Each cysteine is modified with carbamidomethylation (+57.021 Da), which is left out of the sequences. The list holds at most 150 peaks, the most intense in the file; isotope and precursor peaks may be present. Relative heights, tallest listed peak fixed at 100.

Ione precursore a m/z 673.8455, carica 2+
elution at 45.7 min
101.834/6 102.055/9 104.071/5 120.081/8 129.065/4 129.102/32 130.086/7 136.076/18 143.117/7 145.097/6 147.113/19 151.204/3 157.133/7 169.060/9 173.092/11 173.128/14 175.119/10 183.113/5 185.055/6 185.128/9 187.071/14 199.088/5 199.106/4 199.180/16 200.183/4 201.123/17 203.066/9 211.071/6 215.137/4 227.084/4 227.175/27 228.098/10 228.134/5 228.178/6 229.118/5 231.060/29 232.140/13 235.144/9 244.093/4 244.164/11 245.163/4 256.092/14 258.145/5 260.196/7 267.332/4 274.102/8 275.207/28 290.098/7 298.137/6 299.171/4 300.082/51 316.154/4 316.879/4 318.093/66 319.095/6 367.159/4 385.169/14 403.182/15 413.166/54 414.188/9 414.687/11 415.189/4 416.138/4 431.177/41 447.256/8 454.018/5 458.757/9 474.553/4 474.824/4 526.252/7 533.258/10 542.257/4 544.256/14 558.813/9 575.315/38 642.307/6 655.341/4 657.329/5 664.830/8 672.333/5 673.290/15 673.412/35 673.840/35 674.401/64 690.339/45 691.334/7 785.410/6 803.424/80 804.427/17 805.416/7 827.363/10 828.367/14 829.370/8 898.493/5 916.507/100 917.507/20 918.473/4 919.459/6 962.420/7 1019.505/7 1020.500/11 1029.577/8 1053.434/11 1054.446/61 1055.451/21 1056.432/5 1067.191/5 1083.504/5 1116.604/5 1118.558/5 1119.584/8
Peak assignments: 129.065: int GA; 129.102: y1-H2O; 130.086: y1-NH3; 147.113: y1; 173.128: int SI-CO; 183.113: int SI-H2O; 199.180: int II-CO; 200.183: int II-CO 13C; 201.123: int SI; 203.066: a2; 227.175: int II; 228.178: int II 13C; 229.118: int LD; 231.060: b2; 244.093: int DGA; 275.207: y2; 290.098: a3; 300.082: b3-H2O; 318.093: b3; 319.095: b3 13C; 403.182: a4; 413.166: b4-H2O; 431.177: b4; 447.256: y4; 458.757: y9(2+); 526.252: b5-H2O; 544.256: b5; 558.813: y11(2+); 575.315: y6; 664.830: parent-H2O(2+); 673.840: parent(2+); 690.339: y7; 785.410: y8-H2O; 803.424: y8; 804.427: y8 13C; 898.493: y9-H2O; 916.507: y9; 917.507: y9 13C
Candidate: DDSIILDGAGDKK
Certainty: 0.99
Could also be: none found
PTMs: none
Formula: C56H95N15O23

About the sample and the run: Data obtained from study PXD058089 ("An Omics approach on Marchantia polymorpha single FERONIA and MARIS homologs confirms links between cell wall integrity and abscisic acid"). The analysed material came from Marchantia polymorpha. Sample conditions: run type: fraction series; material: thallus with rhizoids; pooled conditions: Tak-1, Tak-2, Mpfer-1, Mpmri-1; extract: strong cation exchange fractionation; fraction: SCX fraction 5. Digestion enzyme: trypsin. Spectra from Q Exactive Plus, fragmentation method HCD.